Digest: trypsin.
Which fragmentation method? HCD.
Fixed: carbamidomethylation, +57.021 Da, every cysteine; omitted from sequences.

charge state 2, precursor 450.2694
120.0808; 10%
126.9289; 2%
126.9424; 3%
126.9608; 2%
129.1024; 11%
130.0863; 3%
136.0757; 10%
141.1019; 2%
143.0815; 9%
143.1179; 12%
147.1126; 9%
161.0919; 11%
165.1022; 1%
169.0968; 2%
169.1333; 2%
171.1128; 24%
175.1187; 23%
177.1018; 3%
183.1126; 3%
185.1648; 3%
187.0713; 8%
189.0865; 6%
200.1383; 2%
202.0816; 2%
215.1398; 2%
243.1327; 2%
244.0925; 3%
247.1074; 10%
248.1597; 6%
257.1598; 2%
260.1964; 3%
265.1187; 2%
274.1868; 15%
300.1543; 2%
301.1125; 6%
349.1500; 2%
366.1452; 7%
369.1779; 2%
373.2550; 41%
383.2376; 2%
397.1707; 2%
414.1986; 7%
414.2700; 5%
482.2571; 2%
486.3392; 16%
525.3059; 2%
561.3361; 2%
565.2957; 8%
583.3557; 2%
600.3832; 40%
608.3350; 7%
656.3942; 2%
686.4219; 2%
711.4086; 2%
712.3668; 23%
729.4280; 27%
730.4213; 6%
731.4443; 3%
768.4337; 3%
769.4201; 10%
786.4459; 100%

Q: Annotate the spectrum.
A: [(143.12, "a2"), (171.11, "b2"), (175.12, "y1"), (187.07, "internal GE"), (244.09, "internal EN"), (257.16, "y2-NH3"), (274.19, "y2"), (300.15, "b3"), (301.11, "internal GEN"), (373.26, "y3"), (397.17, "b4-NH3"), (414.20, "b4"), (486.34, "y4"), (583.36, "y5-NH3"), (600.38, "y5"), (608.34, "b6-H2O"), (711.41, "y6-H2O"), (729.43, "y6"), (768.43, "y7-H2O"), (769.42, "y7-NH3"), (786.45, "y7")]

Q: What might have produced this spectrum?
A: LGENIVVR
Estimated confidence: 0.99

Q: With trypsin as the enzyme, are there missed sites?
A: There are none.

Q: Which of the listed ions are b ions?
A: b2, b3 and b4.

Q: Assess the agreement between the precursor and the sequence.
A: The expected m/z is 450.2691, making the error +0.7 ppm.